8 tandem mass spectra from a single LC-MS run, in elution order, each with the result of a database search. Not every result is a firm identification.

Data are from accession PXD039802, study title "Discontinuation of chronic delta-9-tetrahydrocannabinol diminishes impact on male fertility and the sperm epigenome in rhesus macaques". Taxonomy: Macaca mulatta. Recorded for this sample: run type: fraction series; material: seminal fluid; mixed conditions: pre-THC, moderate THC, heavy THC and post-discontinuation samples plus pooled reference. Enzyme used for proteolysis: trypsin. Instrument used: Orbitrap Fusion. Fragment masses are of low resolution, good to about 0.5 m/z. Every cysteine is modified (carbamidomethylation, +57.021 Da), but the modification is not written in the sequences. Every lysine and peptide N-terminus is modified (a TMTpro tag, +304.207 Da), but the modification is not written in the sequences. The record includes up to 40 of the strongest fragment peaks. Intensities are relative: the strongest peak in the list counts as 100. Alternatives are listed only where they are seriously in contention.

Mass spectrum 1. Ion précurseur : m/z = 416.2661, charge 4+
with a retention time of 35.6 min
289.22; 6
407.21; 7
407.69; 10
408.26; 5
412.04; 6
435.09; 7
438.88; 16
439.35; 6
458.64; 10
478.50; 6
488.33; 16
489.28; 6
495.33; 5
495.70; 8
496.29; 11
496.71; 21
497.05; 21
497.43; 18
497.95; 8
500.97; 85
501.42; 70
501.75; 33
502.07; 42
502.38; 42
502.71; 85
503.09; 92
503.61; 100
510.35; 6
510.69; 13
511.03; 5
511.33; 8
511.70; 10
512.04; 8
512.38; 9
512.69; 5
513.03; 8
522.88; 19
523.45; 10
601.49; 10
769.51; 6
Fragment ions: 289.22 is y2, 488.33 is y5, 489.28 is y5 M+1, 497.05 is b9+++, 601.49 is y9++ or y6, 769.51 is y8
Best match: RKPALGAANR [0.90]

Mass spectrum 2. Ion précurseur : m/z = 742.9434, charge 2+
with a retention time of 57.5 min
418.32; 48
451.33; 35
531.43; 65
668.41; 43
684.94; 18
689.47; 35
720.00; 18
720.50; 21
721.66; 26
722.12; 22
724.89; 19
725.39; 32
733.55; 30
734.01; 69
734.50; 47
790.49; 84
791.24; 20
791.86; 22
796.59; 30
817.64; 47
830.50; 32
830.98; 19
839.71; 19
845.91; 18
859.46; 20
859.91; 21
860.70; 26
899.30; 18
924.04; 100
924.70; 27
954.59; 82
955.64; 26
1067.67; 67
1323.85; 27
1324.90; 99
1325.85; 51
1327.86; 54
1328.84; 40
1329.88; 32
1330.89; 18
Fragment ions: 418.32 is b1, 451.33 is y1, 531.43 is b2, 668.41 is y3, 689.47 is b4, 734.01 is parent-H2O++, 796.59 is y4, 817.64 is b5, 954.59 is y6, 955.64 is y6 M+1, 1067.67 is y7
Best match: LISAQGCK [0.98]

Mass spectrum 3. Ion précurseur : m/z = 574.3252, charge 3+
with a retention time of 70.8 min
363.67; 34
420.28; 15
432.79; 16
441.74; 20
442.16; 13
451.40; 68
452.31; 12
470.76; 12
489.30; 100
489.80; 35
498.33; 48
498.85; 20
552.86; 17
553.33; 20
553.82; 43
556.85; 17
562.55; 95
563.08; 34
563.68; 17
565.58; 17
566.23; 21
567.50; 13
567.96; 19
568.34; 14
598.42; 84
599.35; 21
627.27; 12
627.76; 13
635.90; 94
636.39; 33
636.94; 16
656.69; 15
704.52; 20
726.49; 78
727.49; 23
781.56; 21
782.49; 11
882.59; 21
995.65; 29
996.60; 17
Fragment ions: 420.28 is y4++, 432.79 is b5-H2O++, 441.74 is b5++, 451.40 is y1, 452.31 is y1 M+1, 470.76 is y5++, 489.30 is b2-NH3 or b6-H2O++, 498.33 is b6++, 562.55 is b7++, 598.42 is y2, 599.35 is y2 M+1, 635.90 is b8++, 726.49 is y3, 727.49 is y3 M+1, 781.56 is b4, 782.49 is b4 M+1, 882.59 is b5, 995.65 is b6, 996.60 is b6 M+1
Best match: NSFQTLQM[+15.9949]K [0.99]

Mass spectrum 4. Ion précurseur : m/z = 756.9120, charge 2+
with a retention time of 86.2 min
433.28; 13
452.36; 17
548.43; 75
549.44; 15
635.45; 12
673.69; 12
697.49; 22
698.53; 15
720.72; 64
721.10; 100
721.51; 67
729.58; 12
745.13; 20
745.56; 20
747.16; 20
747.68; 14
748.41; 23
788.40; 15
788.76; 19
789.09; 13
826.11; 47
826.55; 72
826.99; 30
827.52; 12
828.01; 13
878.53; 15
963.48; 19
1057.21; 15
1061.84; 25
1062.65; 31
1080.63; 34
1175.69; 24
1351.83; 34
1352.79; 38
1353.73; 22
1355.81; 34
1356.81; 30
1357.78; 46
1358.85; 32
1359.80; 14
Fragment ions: 433.28 is b1 or y3-H2O, 697.49 is y5, 963.48 is b5, 1062.65 is b6, 1080.63 is y8, 1175.69 is b7
Best match: QYYGFVLYR [0.90]

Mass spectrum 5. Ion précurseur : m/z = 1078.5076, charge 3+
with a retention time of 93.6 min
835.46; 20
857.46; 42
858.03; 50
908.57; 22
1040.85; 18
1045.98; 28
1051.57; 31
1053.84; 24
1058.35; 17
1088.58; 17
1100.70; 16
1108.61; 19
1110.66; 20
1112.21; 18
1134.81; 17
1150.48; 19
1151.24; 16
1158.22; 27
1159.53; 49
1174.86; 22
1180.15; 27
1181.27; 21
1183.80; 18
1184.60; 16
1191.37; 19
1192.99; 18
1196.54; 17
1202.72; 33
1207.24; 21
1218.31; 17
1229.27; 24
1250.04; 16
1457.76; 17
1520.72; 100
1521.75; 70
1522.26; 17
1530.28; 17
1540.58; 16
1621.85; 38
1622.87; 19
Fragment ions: 857.46 is b11++, 908.57 is b5, 1202.72 is b7, 1457.76 is b9-H2O, 1520.72 is y13, 1521.75 is y13 M+1, 1530.28 is b23++, 1621.85 is y14, 1622.87 is y14 M+1
Best match: QTCTLFFSWHTPLACEQATECSVR [0.60]; none of these [0.40]

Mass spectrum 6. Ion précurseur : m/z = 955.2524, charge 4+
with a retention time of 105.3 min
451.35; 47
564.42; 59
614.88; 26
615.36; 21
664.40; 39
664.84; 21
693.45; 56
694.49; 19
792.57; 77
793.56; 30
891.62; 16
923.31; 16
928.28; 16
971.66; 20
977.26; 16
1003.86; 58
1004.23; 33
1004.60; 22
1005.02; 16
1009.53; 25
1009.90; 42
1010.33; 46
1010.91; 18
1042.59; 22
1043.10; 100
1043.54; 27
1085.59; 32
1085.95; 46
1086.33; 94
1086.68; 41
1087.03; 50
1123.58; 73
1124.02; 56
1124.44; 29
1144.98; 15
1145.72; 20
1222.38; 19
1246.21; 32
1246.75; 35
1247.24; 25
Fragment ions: 451.35 is y1, 564.42 is y2, 614.88 is b8++, 664.40 is b9++, 693.45 is y3, 694.49 is y3 M+1, 792.57 is y4, 793.56 is y4 M+1, 891.62 is y5, 1009.90 is b23+++, 1042.59 is b24+++, 1085.95 is b25+++, 1123.58 is b26+++, 1144.98 is y16++, 1246.21 is y18++
Best match: VPMMSLQHVTTPYFRDEELSCTVVELK [0.90]

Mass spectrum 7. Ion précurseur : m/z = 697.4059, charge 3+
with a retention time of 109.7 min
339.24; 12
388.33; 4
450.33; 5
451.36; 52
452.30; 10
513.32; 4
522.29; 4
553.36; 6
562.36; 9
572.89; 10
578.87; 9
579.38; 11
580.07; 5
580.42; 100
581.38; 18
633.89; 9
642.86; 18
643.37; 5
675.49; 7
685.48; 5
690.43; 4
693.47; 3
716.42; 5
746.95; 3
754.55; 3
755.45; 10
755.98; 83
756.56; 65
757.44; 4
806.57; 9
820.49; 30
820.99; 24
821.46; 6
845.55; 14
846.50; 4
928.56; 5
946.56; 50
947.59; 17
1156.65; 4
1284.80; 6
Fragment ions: 451.36 is y1, 452.30 is y1 M+1, 513.32 is b6-H2O++, 522.29 is b6++, 553.36 is b2, 562.36 is y2-H2O, 572.89 is y7++, 578.87 is b7++, 580.42 is y2, 581.38 is y2 M+1, 633.89 is b8-H2O++, 642.86 is b8++, 675.49 is y3-H2O, 690.43 is b9-H2O++, 693.47 is y3, 716.42 is b3, 746.95 is b10-H2O++, 755.98 is b10++, 806.57 is y4, 820.49 is b11++, 845.55 is b4, 846.50 is b4 M+1, 928.56 is b5-H2O, 946.56 is b5, 947.59 is b5 M+1, 1156.65 is b7, 1284.80 is b8
Best match: TFYETPLQLLEK [0.99]

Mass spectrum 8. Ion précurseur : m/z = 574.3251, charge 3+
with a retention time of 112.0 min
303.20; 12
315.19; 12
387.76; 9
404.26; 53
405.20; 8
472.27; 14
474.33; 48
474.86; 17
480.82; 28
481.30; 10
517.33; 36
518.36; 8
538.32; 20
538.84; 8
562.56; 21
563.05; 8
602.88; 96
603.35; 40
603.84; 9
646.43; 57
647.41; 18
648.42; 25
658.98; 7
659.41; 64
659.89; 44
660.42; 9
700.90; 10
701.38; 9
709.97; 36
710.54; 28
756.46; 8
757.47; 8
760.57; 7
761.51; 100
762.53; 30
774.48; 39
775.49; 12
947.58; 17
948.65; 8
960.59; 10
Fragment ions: 303.20 is y2, 387.76 is y6++, 404.26 is y3, 405.20 is y3 M+1, 474.33 is b5++, 480.82 is y7++, 517.33 is y4, 518.36 is y4 M+1, 538.32 is b6++, 602.88 is b7++, 646.43 is y5, 647.41 is y5 M+1, 648.42 is b3, 659.41 is b8++, 700.90 is b9-H2O++, 709.97 is b9++, 756.46 is y6-H2O, 761.51 is b4, 762.53 is b4 M+1, 774.48 is y6, 775.49 is y6 M+1, 947.58 is b5, 948.65 is b5 M+1, 960.59 is y7
Best match: ITEIWQELTQR [0.99]